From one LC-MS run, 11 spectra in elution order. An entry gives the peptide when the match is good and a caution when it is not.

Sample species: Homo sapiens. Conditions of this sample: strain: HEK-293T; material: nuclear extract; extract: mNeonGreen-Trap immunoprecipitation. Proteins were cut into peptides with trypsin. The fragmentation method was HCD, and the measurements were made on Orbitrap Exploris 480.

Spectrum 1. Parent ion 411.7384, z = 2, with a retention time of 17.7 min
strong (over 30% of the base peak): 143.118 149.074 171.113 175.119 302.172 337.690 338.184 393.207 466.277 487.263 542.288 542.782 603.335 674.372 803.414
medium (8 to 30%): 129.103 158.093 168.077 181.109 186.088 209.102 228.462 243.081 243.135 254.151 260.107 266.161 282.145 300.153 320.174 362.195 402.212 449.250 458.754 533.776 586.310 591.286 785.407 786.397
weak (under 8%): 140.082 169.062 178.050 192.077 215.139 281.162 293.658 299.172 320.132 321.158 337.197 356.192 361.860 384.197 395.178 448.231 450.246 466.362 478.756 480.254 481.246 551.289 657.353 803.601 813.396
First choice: no confident match
Observed mass: 821.462 Da

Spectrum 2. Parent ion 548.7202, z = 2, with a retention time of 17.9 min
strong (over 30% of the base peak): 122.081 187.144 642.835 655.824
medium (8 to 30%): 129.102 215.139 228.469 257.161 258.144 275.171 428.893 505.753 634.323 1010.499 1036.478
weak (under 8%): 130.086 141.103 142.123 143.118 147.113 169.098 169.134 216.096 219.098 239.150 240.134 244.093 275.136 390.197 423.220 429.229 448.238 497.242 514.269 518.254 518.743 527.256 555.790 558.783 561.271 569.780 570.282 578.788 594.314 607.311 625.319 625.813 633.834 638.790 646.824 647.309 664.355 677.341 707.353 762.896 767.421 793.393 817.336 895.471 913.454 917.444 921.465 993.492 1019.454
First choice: not identified
Observed mass: 1095.426 Da

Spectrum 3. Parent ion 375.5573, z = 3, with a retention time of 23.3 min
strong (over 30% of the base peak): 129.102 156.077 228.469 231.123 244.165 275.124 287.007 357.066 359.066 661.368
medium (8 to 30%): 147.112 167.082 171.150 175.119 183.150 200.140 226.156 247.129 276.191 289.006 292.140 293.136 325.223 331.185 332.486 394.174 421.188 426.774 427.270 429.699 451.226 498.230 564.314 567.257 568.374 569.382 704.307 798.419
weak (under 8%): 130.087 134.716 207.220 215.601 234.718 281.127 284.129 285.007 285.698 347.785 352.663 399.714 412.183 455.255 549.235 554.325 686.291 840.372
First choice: VVKHPIFER
Conf.: high
Monoisotopic mass: 1123.6502 Da
Error: -0.1 ppm
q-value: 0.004
Protein: DnaJ homolog subfamily B member 11 (DNAJB11, Q9UBS4)
Position in protein: 245-253
Observed mass: 1123.650 Da
Fragment assignments:
mz,ion
171.150,a2
175.119,y1
331.185,y5^2
399.714,y6^2
451.226,y3
455.255,y7-NH3^2
564.314,y4
661.368,y5
798.419,y6

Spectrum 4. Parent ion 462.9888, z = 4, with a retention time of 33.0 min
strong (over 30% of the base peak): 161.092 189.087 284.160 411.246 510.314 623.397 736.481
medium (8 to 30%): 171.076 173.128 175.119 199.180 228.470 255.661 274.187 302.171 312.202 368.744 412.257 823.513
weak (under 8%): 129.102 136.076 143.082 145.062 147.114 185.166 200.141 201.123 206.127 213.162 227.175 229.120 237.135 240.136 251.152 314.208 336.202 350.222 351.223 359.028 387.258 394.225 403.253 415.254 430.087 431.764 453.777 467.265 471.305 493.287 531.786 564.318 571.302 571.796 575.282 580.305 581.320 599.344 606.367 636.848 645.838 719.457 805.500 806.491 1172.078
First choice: no reliable match
Observed mass: 1847.926 Da
Several fragments fit a peptide of similar m/z: TSLIVHVR, charge 2, m/z 462.79; its peaks: y1 175.119, b2 189.087, y2 274.187, b3 302.171, y3 411.246, b4 415.254, y4 510.314, y5 623.397, y6 736.481, y7 823.513

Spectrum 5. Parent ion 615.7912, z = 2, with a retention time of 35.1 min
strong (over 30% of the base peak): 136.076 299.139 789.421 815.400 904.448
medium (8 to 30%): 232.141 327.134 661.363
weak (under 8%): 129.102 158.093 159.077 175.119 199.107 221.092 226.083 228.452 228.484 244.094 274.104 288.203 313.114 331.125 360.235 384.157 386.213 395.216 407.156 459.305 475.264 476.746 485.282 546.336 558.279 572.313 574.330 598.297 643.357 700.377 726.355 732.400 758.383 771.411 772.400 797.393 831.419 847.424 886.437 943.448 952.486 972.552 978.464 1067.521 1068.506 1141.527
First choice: not identified
Observed mass: 1229.568 Da

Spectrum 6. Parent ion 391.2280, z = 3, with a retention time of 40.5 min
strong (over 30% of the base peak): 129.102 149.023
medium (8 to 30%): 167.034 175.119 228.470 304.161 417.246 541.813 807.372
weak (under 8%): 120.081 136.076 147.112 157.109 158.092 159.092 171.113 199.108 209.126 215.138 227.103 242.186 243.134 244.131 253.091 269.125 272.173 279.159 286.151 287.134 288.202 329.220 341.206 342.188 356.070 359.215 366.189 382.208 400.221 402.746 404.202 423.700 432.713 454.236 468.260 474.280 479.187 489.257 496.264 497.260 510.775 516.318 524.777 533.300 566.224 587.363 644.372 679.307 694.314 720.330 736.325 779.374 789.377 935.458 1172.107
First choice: no peptide assigned
Observed mass: 1170.662 Da

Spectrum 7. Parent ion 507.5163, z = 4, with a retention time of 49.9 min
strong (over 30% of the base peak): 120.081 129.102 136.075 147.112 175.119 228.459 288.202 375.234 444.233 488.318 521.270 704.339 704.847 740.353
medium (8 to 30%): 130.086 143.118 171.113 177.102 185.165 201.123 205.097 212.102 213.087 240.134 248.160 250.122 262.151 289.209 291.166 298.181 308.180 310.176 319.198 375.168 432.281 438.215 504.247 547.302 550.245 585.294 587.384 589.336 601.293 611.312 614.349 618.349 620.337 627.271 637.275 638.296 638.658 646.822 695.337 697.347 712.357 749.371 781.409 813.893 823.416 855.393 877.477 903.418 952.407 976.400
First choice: SGLGFVKSTSWHHSDLLR
Conf.: very low
Observed mass: 2026.036 Da
Fragment assignments:
mz,ion
120.081,Imm-F
175.119,y1
240.134,b3-H2O
288.202,y2
375.168,internal TSW
444.233,b5-H2O
704.339,b13-NH3^2
704.847,b13-NH3^2 13C
813.893,b15^2
877.477,b9

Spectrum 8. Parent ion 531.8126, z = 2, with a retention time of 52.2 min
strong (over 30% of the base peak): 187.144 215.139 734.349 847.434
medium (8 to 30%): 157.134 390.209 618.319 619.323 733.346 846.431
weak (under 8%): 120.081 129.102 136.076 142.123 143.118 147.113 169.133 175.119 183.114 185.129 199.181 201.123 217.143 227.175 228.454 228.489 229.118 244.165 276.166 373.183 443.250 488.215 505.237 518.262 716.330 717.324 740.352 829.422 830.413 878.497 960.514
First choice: unidentified
Observed mass: 1061.611 Da
Several fragments fit a peptide of similar m/z: TLLDIDNTR, charge 2, m/z 530.78; its peaks: y1 175.119, b2 215.139, y2 276.166, y3 390.209, b4 443.250, y4 505.237, y5 618.319, y6 733.346, y7 846.431

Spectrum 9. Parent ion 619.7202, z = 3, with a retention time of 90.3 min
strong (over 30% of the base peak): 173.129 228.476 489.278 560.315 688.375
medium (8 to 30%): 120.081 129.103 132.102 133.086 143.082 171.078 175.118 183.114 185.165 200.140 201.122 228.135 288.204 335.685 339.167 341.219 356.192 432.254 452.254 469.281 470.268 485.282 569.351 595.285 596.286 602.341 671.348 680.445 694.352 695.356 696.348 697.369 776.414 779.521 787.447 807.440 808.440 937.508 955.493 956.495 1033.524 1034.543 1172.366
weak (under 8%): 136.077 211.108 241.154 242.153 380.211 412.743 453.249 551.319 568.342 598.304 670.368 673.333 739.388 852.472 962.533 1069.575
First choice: AAAFQHLLLLVGIHLLK
Conf.: low
Observed mass: 1856.139 Da
Fragment assignments:
mz,ion
120.081,Imm-F
129.103,y1-H2O
143.082,b2
680.445,y6
739.388,b7
779.521,y7
852.472,b8

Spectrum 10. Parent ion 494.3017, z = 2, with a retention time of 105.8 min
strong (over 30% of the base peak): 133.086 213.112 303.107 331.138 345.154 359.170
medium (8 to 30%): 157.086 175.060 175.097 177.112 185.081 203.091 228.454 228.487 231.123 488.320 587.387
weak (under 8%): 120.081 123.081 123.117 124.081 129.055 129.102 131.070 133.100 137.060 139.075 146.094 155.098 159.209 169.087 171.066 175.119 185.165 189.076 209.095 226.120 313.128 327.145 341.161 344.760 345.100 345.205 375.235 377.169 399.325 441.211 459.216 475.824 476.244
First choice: unassigned
Observed mass: 986.589 Da

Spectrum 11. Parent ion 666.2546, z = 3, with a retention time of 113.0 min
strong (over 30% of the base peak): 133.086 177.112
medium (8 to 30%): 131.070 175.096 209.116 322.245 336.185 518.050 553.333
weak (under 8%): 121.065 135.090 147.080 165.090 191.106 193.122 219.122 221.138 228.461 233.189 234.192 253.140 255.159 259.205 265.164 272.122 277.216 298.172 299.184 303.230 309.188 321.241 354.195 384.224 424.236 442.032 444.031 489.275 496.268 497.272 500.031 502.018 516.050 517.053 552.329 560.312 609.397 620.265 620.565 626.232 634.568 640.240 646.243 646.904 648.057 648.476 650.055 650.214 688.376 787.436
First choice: unidentified
Observed mass: 1995.742 Da